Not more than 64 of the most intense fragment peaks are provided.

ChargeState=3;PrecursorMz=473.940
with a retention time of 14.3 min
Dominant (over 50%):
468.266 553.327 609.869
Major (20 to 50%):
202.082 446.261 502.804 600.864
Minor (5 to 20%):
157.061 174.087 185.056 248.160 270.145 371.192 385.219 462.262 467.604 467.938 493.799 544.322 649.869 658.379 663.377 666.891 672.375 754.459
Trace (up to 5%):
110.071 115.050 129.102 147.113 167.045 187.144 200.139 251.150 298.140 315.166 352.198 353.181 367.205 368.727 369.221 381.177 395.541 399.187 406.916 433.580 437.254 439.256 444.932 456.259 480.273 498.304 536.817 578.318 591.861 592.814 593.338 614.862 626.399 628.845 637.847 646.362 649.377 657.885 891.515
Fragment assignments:
Imm-H 110.071
y1-18 129.102
y1 147.113
a2 174.087
b2-17 185.056
b2 202.082
y2 248.160
internal LH 251.150
b3-17 298.140
b3 315.166
internal TLH 352.198
y3-18 367.205
y6-18(2+) 368.727
y6-17(2+) 369.221
y3 385.219
b4-17 399.187
y10(3+) 406.916
y7-18(2+) 437.254
y11(3+) 444.932
y7(2+) 446.261
parent-18(3+) 467.938
parent-17(3+) 468.266
y8-18(2+) 493.799
y4 498.304
y8(2+) 502.804
y9-18(2+) 544.322
y9(2+) 553.327
b10-17(2+) 578.318
y10-18(2+) 600.864
y10(2+) 609.869
y5 626.399
b11-17(2+) 628.845
y11-18(2+) 657.885
y11-17(2+) 658.379
y11(2+) 666.891
y6 754.459
y7 891.515
Putative IDs:
1. SNLTLHQKIHTK: 0.99
Mods: none
Chemical formula: C62H106N20O18
Calculated monoisotopic mass: 1418.7994 Da
Intensity explained: 79%
Backbone bonds with an ion: 11 of 11
Measured neutral mass: 1418.798 Da

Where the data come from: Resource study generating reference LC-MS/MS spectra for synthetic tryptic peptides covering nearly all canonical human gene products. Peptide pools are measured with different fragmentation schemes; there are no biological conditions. Sample details: run type: standard. Acquired with HCD fragmentation. The sample consists of synthetic peptides.